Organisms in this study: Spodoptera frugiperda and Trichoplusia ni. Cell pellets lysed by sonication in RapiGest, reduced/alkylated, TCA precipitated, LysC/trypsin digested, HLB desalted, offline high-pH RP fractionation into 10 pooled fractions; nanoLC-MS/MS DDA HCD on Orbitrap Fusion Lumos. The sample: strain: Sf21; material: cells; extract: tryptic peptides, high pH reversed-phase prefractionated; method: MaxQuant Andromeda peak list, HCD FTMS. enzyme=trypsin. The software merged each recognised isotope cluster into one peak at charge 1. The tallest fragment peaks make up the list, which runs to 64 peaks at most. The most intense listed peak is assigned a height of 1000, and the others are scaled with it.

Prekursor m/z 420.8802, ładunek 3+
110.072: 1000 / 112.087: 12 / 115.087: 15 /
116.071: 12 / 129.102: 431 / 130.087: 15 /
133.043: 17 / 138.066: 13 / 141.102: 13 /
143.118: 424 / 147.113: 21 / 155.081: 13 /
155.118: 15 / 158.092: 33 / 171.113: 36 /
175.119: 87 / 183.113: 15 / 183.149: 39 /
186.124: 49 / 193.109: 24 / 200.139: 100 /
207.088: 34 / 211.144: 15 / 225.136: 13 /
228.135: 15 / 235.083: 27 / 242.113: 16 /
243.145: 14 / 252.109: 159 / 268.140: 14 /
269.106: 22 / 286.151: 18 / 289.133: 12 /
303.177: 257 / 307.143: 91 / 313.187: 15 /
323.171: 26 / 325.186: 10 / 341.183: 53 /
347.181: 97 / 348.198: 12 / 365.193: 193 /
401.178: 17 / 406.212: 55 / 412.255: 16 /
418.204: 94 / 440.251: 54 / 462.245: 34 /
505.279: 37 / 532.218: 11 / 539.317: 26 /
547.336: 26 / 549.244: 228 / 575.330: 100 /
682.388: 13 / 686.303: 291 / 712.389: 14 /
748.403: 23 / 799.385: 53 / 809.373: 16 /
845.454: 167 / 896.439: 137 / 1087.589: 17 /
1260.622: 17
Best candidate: HNIPLHMDGAR [60%]; else HNLPIHMDGAR [40%]
Neutral mass: 1259.619 Da
Labelled peaks, assuming the first: 110.072 [H immonium], 686.303 [y6], 303.177 [y3], 549.244 [y5], 365.193 [b3], 252.109 [b2], 896.439 [y8], 200.139 [int. NI-CO], 575.330 [b5], 347.181 [b3-H2O], 418.204 [y4], 175.119 [y1], 799.385 [y7], 183.149 [int. IP-CO], 462.245 [b4], 158.092 [y1-NH3], 235.083 [b2-NH3], 547.336 [a5], 269.106 [int. HM], 286.151 [y3-NH3], 1260.622 [parent], 401.178 [y4-NH3], 211.144 [int. IP], 228.135 [int. NI], 712.389 [b6], 112.087 [R-NH3 immonium], 532.218 [y5-NH3], 325.186 [int. NIP]